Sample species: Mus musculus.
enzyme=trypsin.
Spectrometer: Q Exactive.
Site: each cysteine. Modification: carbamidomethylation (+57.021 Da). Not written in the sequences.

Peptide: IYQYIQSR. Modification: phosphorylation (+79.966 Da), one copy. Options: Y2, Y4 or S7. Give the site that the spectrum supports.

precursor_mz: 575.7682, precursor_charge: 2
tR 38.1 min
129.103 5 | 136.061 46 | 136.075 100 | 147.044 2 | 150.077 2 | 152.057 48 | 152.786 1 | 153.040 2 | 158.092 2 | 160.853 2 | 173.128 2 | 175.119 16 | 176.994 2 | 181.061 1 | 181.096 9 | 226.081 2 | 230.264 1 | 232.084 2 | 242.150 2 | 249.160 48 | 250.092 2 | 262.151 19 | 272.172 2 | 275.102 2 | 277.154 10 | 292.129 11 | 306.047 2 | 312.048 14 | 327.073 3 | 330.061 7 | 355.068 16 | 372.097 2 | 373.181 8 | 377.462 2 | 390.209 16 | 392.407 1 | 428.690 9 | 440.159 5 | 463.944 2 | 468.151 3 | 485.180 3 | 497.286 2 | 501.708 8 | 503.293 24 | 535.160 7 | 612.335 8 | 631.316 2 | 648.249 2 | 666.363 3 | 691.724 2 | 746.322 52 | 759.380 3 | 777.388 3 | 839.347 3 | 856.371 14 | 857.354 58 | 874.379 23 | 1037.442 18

It is Y4, and not Y2, that fits b2 at 277.154, y5 at 746.322 and y6 at 874.379. Supporting ion data: y2 at 262.151, y3 at 390.209 and y4 at 503.293. Fit: Y4, not S7. The peptide is IYQY(ph)IQSR; the site is Y4.

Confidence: 99%
Annotated peaks: 136.075 (immonium Y); 158.092 (y1-NH3); 175.119 (y1); 242.150 (int. IQ); 249.160 (a2); 262.151 (y2); 277.154 (b2); 292.129 (int. YQ); 372.097 (int. QY(ph)); 373.181 (y3-NH3); 390.209 (y3); 428.690 (y6-H2O^2); 485.180 (int. QY(ph)I); 503.293 (y4); 535.160 (int. YQY(ph)); 746.322 (y5); 856.371 (y6-H2O); 857.354 (y6-NH3); 874.379 (y6); 1037.442 (y7)